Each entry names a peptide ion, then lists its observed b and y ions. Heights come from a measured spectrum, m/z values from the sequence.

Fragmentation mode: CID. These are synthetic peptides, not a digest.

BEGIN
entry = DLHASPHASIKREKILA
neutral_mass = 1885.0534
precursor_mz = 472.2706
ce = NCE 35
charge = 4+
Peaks
183.592 → 36 <b3++>
203.139 → 89 <y2+>
219.111 → 6 <b4++>
229.118 → 99 <b2+>
253.458 → 8 <b7+++>
262.627 → 6 <b5++>
277.137 → 8 <b8+++>
286.524 → 14 <y7+++>
287.184 → 22 <y5++>
311.153 → 17 <b6++>
316.223 → 23 <y3+>
324.218 → 7 <y8+++>
353.229 → 16 <y9+++>
366.177 → 604 <b3+>
376.908 → 39 <y10+++>
379.683 → 414 <b7++>
386.540 → 210 <b11+++>
422.594 → 320 <y11+++>
429.282 → 62 <y7++>
437.214 → 157 <b4+>
438.574 → 131 <b12+++>
454.945 → 1000 <y12+++>
458.717 → 70 <b9++>
481.588 → 37 <b13+++>
483.956 → 167 <y13+++>
515.259 → 28 <b10++>
524.246 → 755 <b5+>
524.286 → 755 <b14+++>
529.340 → 459 <y9++>
561.981 → 201 <b15+++>
564.859 → 898 <y10++>
573.361 → 59 <y5+>
579.307 → 10 <b11++>
591.016 → 80 <y16+++>
621.299 → 88 <b6+>
633.388 → 211 <y11++>
657.357 → 25 <b12++>
681.914 → 154 <y12++>
725.430 → 169 <y13++>
729.462 → 30 <y6+>
758.358 → 25 <b7+>
760.949 → 97 <y14++>
829.395 → 8 <b8+>
829.478 → 8 <y15++>
842.468 → 6 <b15++>
857.557 → 17 <y7+>
916.427 → 2 <b9+>
END

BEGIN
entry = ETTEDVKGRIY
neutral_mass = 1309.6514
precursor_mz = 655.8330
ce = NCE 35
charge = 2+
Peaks
182.081 → 1 <y1+>
231.098 → 23 <b2+>
295.165 → 27 <y2+>
318.695 → 13 <y5++>
332.145 → 5 <b3+>
425.743 → 98 <y7++>
430.703 → 2 <b8++>
451.266 → 50 <y3+>
461.188 → 11 <b4+>
508.754 → 1000 <b9++>
540.788 → 354 <y9++>
565.296 → 291 <b10++>
576.215 → 55 <b5+>
591.312 → 172 <y10++>
636.383 → 464 <y5+>
675.283 → 40 <b6+>
735.451 → 445 <y6+>
803.378 → 8 <b7+>
850.478 → 217 <y7+>
860.400 → 11 <b8+>
979.521 → 72 <y8+>
1016.501 → 33 <b9+>
1080.568 → 60 <y9+>
1129.585 → 5 <b10+>
1181.616 → 1 <y10+>
END

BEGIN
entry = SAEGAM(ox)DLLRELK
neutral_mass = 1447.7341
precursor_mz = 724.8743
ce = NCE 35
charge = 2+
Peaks
260.197 → 289 <y2+>
288.119 → 33 <b3+>
345.140 → 25 <b4+>
386.258 → 9 <y6++>
389.239 → 86 <y3+>
416.178 → 87 <b5+>
443.771 → 18 <y7++>
517.289 → 43 <y8++>
530.758 → 195 <b10++>
545.341 → 455 <y4+>
552.808 → 35 <y9++>
581.318 → 1000 <y10++>
595.280 → 373 <b11++>
645.840 → 456 <y11++>
651.822 → 99 <b12++>
658.425 → 254 <y5+>
678.240 → 278 <b7+>
681.358 → 93 <y12++>
771.509 → 707 <y6+>
791.324 → 54 <b8+>
886.536 → 297 <y7+>
904.408 → 62 <b9+>
1033.571 → 168 <y8+>
1060.509 → 155 <b10+>
1104.608 → 36 <y9+>
1161.630 → 120 <y10+>
1189.552 → 755 <b11+>
1290.672 → 32 <y11+>
1302.636 → 488 <b12+>
END

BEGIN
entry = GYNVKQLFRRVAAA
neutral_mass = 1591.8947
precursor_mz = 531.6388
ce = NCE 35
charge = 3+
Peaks
161.092 → 6 <y2+>
221.092 → 37 <b2+>
232.129 → 3 <y3+>
244.153 → 1 <y5++>
322.204 → 6 <y6++>
331.198 → 5 <y4+>
335.135 → 52 <b3+>
395.738 → 19 <y7++>
402.224 → 4 <b7++>
434.203 → 25 <b4+>
452.280 → 66 <y8++>
487.299 → 80 <y5+>
516.309 → 178 <y9++>
562.298 → 5 <b5+>
580.357 → 527 <y10++>
629.891 → 231 <y11++>
643.400 → 21 <y6+>
681.394 → 11 <b11++>
686.912 → 1000 <y12++>
690.357 → 20 <b6+>
716.912 → 13 <b12++>
752.431 → 28 <b13++>
768.444 → 8 <y13++>
790.468 → 2 <y7+>
803.441 → 6 <b7+>
903.552 → 8 <y8+>
950.509 → 3 <b8+>
1031.611 → 1 <y9+>
1262.712 → 1 <b10+>
END

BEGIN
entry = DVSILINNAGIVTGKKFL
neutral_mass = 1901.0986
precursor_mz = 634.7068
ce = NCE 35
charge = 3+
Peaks
204.136 → 1 <y3++>
215.103 → 80 <b2+>
268.184 → 6 <y4++>
279.170 → 15 <y2+>
302.135 → 52 <b3+>
347.218 → 6 <y6++>
396.753 → 13 <y7++>
407.265 → 10 <y3+>
415.219 → 90 <b4+>
453.295 → 13 <y8++>
517.324 → 32 <y10++>
528.303 → 192 <b5+>
535.360 → 21 <y4+>
574.345 → 75 <y11++>
592.382 → 28 <y5+>
641.387 → 28 <b6+>
687.909 → 735 <y13++>
693.429 → 29 <y6+>
744.451 → 973 <y14++>
748.428 → 8 <b15++>
755.430 → 28 <b7+>
792.498 → 33 <y7+>
800.993 → 393 <y15++>
812.475 → 15 <b16++>
844.509 → 1000 <y16++>
869.473 → 18 <b8+>
886.009 → 72 <b17++>
905.582 → 5 <y8+>
940.510 → 6 <b9+>
962.603 → 15 <y9+>
997.531 → 2 <b10+>
1033.641 → 10 <y10+>
1110.615 → 3 <b11+>
1147.683 → 1 <y11+>
1209.684 → 1 <b12+>
1310.731 → 1 <b13+>
END

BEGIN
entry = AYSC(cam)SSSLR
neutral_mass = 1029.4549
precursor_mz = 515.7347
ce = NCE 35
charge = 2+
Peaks
175.119 → 36 <y1+>
235.108 → 258 <b2+>
275.153 → 5 <y5++>
288.203 → 32 <y2+>
322.140 → 103 <b3+>
355.169 → 20 <y6++>
375.235 → 84 <y3+>
398.685 → 331 <y7++>
462.267 → 300 <y4+>
480.216 → 146 <y8++>
482.170 → 60 <b4+>
549.299 → 251 <y5+>
569.202 → 19 <b5+>
656.234 → 27 <b6+>
709.330 → 227 <y6+>
743.266 → 12 <b7+>
796.362 → 1000 <y7+>
856.351 → 31 <b8+>
959.425 → 4 <y8+>
END

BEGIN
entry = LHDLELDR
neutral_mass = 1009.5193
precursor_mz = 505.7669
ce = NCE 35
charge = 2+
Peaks
175.119 → 42 <y1+>
240.134 → 1 <b4++>
251.150 → 432 <b2+>
290.146 → 13 <y2+>
304.656 → 1 <b5++>
323.182 → 1 <y5++>
361.198 → 1 <b6++>
366.177 → 110 <b3+>
380.695 → 1 <y6++>
403.230 → 61 <y3+>
418.711 → 1 <b7++>
449.225 → 642 <y7++>
479.261 → 48 <b4+>
532.273 → 80 <y4+>
608.304 → 52 <b5+>
645.357 → 188 <y5+>
721.388 → 21 <b6+>
760.384 → 1000 <y6+>
836.415 → 70 <b7+>
897.442 → 11 <y7+>
END

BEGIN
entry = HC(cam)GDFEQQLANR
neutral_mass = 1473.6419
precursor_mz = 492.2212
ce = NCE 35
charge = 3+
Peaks
175.119 → 19 <y1+>
178.063 → 16 <b3++>
237.145 → 24 <y4++>
289.162 → 132 <y2+>
298.097 → 5 <b2+>
301.174 → 70 <y5++>
309.110 → 16 <b5++>
355.118 → 7 <b3+>
360.199 → 887 <y3+>
365.204 → 168 <y6++>
373.632 → 199 <b6++>
429.725 → 35 <y7++>
437.661 → 358 <b7++>
470.145 → 116 <b4+>
473.283 → 501 <y4+>
501.690 → 330 <b8++>
558.232 → 1000 <b9++>
560.773 → 9 <y9++>
589.283 → 6 <y10++>
593.751 → 303 <b10++>
601.342 → 336 <y5+>
617.214 → 194 <b5+>
650.772 → 83 <b11++>
669.299 → 6 <y11++>
729.400 → 59 <y6+>
746.256 → 240 <b6+>
858.443 → 2 <y7+>
874.315 → 51 <b7+>
1002.373 → 43 <b8+>
1005.511 → 1 <y8+>
END

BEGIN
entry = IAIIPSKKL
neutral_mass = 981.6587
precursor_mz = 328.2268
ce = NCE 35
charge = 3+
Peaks
130.602 → 1 <y2++>
132.102 → 5 <y1+>
185.128 → 228 <b2+>
238.166 → 1 <y4++>
260.197 → 3 <y2+>
286.692 → 83 <y5++>
298.213 → 40 <b3+>
343.234 → 57 <y6++>
362.242 → 1 <b7++>
388.292 → 3 <y3+>
399.776 → 1000 <y7++>
411.297 → 6 <b4+>
426.289 → 25 <b8++>
435.295 → 965 <y8++>
475.324 → 9 <y4+>
508.349 → 1 <b5+>
572.377 → 256 <y5+>
685.461 → 10 <y6+>
END

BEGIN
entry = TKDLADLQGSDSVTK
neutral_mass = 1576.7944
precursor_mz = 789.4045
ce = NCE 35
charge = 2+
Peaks
230.150 → 81 <b2+>
248.160 → 77 <y2+>
345.177 → 123 <b3+>
347.174 → 31 <y7++>
347.229 → 31 <y3+>
379.208 → 4 <b7++>
411.204 → 21 <y8++>
434.261 → 286 <y4+>
443.237 → 4 <b8++>
458.261 → 127 <b4+>
467.746 → 9 <y9++>
471.748 → 5 <b9++>
515.264 → 9 <b10++>
525.259 → 13 <y10++>
529.298 → 242 <b5+>
549.288 → 85 <y5+>
560.778 → 10 <y11++>
616.294 → 27 <b12++>
617.320 → 10 <y12++>
636.320 → 116 <y6+>
644.325 → 517 <b6+>
665.828 → 24 <b13++>
693.341 → 913 <y7+>
716.352 → 74 <b14++>
738.881 → 87 <y14++>
757.409 → 509 <b7+>
821.400 → 342 <y8+>
885.468 → 421 <b8+>
934.484 → 1000 <y9+>
942.489 → 66 <b9+>
1029.521 → 52 <b10+>
1049.511 → 923 <y10+>
1120.548 → 703 <y11+>
1144.548 → 380 <b11+>
1231.580 → 34 <b12+>
1233.632 → 390 <y12+>
1330.649 → 277 <b13+>
1348.659 → 846 <y13+>
1431.696 → 126 <b14+>
END

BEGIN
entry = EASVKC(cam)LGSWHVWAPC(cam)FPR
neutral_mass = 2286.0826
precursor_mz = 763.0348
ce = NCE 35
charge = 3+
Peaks
258.145 → 54 <b5++>
272.172 → 107 <y2+>
288.119 → 23 <b3+>
290.139 → 39 <y4++>
338.160 → 50 <b6++>
338.665 → 50 <y5++>
374.184 → 67 <y6++>
387.187 → 98 <b4+>
419.240 → 70 <y3+>
467.224 → 54 <y7++>
515.282 → 124 <b5+>
579.271 → 202 <y4+>
585.287 → 582 <y9++>
628.298 → 741 <b11++>
675.313 → 179 <b6+>
676.324 → 613 <y5+>
678.327 → 509 <y10++>
747.361 → 864 <y6+>
750.354 → 144 <y12++>
788.397 → 101 <b7+>
806.390 → 370 <b14++>
806.896 → 370 <y13++>
845.419 → 165 <b8+>
886.911 → 100 <y14++>
932.451 → 123 <b9+>
933.440 → 1000 <y7+>
1000.493 → 228 <y16++>
1008.466 → 540 <b17++>
1032.508 → 295 <y8+>
1044.009 → 147 <y17++>
1056.993 → 131 <b18++>
1079.527 → 60 <y18++>
1118.530 → 161 <b10+>
1169.567 → 217 <y9+>
1255.589 → 57 <b11+>
1354.657 → 16 <b12+>
1442.679 → 4 <y11+>
1540.737 → 10 <b13+>
1612.784 → 12 <y13+>
END